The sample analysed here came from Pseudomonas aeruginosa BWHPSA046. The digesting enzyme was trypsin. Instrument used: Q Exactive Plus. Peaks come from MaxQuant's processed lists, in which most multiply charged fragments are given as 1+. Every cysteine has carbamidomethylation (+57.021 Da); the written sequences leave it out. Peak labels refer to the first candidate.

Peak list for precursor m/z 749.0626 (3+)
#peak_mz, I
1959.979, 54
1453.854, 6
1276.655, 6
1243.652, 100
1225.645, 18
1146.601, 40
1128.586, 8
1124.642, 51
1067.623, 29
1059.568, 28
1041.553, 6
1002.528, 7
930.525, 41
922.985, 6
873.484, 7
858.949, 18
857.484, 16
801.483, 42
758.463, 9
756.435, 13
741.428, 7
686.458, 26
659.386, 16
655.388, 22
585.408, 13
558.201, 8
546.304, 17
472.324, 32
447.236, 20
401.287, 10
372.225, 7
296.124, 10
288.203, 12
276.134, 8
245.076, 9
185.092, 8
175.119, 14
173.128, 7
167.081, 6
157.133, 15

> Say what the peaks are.
175.119 (y(1) +R) | 288.203 (y(2) +L) | 401.287 (y(3) +I) | 472.324 (y(4) +A) | 585.408 (y(5) +I) | 686.458 (y(6) +T) | 801.483 (y(7) +D) | 930.525 (y(8) +E) | 1059.568 (y(9) +E) | 1146.601 (y(10) +S) | 1243.652 (y(11) +P) | 276.134 (b(2) +FQ) | 447.236 (b(3) +K(+43.01)) | 546.304 (b(4) +V) | 659.386 (b(5) +L) | 758.463 (b(6) +V) | 873.484 (b(7) +D) | 1002.528 (b(8) +E) | 1041.553 (y(9)-H2O) | 1128.586 (y(10)-H2O) | 1225.645 (y(11)-H2O) | 741.428 (b(6)-NH3) | 167.081 (internal-PS-H2O) | 185.092 (internal-PS) | 245.076 (internal-DE) | 558.201 (internal-PSEED)

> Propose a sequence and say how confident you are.
FQK(+43.01)VLVDEPSEEDTIAILR
Confidence in the match: 0.85
Alternative assignments: none in contention

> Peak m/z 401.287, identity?
The identity of the m/z 401.287 peak is y(3): the last 3 residues (ILR), charge 1+.

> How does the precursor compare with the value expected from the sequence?
Since the calculated m/z is 749.0619, the error works out to +1.0 ppm.